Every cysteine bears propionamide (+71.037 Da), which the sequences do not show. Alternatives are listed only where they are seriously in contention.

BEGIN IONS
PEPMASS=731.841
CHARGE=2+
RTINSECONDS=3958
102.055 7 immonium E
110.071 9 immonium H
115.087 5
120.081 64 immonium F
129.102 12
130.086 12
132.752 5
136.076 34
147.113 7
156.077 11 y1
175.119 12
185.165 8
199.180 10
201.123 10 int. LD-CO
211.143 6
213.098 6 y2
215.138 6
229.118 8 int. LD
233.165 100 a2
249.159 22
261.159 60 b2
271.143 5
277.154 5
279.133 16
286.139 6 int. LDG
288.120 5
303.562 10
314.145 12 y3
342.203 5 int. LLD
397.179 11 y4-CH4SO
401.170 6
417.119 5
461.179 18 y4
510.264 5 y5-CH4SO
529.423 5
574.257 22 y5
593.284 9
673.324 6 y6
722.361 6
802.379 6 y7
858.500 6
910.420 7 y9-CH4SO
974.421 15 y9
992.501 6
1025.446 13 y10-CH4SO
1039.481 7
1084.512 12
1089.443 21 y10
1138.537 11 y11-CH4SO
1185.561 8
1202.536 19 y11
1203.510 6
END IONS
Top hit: FLLDGDEVIM(+15.99)TGH, probability 90%
Chemical formula: C64H99N15O22S | Matched intensity: 64% | Cleavages seen: 10 of 12 | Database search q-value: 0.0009 | Protein: Fumarylacetoacetase (FAH, A5PKH3) | Position in protein: 383-395 | Neutral mass: 1461.667 Da | Residues the ladder does not order: F1-L2, G5-D6

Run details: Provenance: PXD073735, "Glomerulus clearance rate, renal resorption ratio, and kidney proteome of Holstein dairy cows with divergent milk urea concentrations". The sample was sourced from Bos taurus. Experimental condition: strain: German Holstein; material: kidney cortex and medulla; medium: total mixed ration, 15% crude protein. The peptides result from digestion with trypsin. These spectra were measured on Q Exactive HF.